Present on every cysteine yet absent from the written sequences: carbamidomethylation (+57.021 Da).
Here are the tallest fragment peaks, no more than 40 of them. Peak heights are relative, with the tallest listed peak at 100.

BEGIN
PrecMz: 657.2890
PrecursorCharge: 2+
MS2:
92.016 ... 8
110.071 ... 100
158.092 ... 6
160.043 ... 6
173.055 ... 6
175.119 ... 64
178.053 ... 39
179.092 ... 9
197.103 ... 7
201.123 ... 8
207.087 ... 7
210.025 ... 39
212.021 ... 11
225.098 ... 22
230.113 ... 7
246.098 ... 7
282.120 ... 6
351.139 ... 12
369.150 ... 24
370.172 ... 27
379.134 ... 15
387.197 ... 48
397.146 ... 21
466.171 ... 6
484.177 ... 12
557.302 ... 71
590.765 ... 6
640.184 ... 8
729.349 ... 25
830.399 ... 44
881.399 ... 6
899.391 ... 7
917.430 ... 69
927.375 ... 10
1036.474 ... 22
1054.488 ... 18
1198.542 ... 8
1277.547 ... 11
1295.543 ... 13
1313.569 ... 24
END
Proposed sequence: DGSHSTGDGIPDR (0.99)
Modifications: none | Molecular formula: C51H80N18O23 | Precursor error: -0.7 ppm | Matched intensity: 76% | Protein match: Immunoglobulin lambda variable 3 (Iglv3, A0A0B4J1K5) | Precursor neutral mass: 1312.563 Da | Order not fixed by the main ion series: G7-D8, G9-I10, P11-D12
Peak labels: 110.071 immonium H | 158.092 y1-17 | 173.055 b2 | 175.119 y1 | 197.103 int. SH-28 | 207.087 int. SH-18 | 225.098 int. SH | 282.120 int. GSH | 369.150 a4 | 370.172 y3-17 | 387.197 y3 | 397.146 b4 | 466.171 b5-18 | 484.177 b5 | 557.302 y5 | 590.765 y12-18(2+) | 729.349 y7 | 830.399 y8 | 917.430 y9 | 927.375 b10 | 1036.474 y10-18 | 1054.488 y10 | 1198.542 y12 | 1313.569 parent

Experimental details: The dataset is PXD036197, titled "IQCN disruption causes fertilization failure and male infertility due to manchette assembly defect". Species: Mus musculus. Enzyme used for proteolysis: trypsin. The instrument used was Q Exactive HF. Charge deconvolution was applied to those fragments whose charge was readable.